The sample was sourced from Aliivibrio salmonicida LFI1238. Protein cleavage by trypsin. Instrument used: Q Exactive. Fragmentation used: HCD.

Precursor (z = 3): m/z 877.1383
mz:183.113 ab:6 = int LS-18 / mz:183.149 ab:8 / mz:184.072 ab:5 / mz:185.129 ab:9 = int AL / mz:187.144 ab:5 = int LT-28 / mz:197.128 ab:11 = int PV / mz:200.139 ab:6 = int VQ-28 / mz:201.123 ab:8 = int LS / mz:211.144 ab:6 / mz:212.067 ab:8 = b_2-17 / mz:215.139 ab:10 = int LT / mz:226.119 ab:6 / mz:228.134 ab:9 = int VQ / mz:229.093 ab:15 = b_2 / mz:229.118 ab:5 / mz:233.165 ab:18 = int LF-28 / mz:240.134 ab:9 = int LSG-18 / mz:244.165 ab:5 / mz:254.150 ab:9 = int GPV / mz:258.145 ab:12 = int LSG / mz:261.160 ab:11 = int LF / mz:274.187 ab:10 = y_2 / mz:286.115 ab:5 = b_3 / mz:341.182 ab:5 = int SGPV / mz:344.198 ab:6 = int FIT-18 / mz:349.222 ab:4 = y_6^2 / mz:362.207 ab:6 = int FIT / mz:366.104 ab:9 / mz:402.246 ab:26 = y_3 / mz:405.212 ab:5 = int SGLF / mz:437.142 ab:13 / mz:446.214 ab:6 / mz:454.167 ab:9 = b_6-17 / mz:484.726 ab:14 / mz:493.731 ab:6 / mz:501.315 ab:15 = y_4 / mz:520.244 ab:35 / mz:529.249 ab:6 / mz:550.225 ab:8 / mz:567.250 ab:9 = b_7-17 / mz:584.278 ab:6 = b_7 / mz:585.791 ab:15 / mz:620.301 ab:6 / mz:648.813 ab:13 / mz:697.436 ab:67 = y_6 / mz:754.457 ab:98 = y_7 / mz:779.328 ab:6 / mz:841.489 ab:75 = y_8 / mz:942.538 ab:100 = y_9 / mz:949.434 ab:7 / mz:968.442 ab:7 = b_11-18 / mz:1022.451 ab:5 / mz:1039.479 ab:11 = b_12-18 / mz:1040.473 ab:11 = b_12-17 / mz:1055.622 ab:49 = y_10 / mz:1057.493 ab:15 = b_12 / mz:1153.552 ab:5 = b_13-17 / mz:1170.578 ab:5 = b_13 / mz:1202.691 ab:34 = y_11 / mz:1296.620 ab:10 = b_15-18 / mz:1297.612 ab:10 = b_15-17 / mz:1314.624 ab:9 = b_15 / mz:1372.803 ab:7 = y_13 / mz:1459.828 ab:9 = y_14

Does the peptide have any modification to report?
Modifications to report: none.

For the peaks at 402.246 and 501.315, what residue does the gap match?
Gap: 99.069 | Match: valine (V) | Residue mass: 99.068

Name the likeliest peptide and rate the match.
NNGGGALTEATALSGLFITSGPVVQVR - 0.99

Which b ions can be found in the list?
b2, b3, b7, b12, b13 and b15.

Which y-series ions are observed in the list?
y2, y3, y4, y6, y7, y8, y9, y10, y11, y13 and y14.

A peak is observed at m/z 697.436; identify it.
At m/z 697.436: y_6, corresponding to the last 6 residues (PVVQVR), charge 1+.